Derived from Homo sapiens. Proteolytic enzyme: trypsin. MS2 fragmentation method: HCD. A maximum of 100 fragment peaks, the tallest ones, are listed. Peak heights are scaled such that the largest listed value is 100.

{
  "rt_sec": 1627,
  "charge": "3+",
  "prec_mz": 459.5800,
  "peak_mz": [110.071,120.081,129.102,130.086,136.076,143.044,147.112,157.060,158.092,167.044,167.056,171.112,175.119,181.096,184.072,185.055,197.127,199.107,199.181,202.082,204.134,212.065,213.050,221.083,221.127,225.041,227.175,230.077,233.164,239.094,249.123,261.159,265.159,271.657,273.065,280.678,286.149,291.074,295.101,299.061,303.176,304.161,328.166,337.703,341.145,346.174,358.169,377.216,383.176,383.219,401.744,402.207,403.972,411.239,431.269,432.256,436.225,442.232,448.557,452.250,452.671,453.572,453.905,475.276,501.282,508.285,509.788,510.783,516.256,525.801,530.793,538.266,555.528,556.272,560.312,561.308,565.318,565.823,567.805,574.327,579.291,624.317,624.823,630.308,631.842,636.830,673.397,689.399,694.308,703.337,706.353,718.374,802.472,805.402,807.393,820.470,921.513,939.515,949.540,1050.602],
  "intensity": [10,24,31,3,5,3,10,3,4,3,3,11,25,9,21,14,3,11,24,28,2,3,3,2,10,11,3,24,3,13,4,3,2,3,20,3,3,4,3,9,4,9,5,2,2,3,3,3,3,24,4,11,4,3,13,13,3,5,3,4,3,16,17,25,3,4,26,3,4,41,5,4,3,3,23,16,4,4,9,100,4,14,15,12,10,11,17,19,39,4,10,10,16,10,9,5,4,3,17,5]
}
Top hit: NDPTFLEKKER
Conf.: 0.90
Molecular formula: C60H97N17O20
Calculated monoisotopic mass: 1375.7096 Da
Cleavages seen: 10 of 10
Species: Homo sapiens
Order not shown by the fragments: none
Explained peaks: 574.327 (y9++), 525.801 (y8++), 202.082 (a2), 475.276 (y7++), 175.119 (y1), 383.219 (y9+++), 230.077 (b2), 120.081 (immonium F), 689.399 (y5), 453.905 (precursor-NH3+++), 949.540 (y7), 802.472 (y6), 453.572 (precursor-H2O+++), 432.256 (y3), 199.107 (internal-PT), 171.112 (internal-PT-CO), 631.842 (y10++), 221.127 (internal-TF-CO), 181.096 (internal-PT-H2O), 304.161 (y2), 328.166 (internal-PTF-H2O), 1050.602 (y8), 249.123 (internal-TF), 565.823 (y9-H2O++ 13C), 401.744 (y6++), 565.318 (y9-H2O++), 158.092 (y1-NH3), 280.678 (y4++), 213.050 (b2-NH3), 286.149 (y2-H2O), 346.174 (internal-PTF), 261.159 (internal-FL), 212.065 (b2-H2O), 233.164 (internal-FL-CO)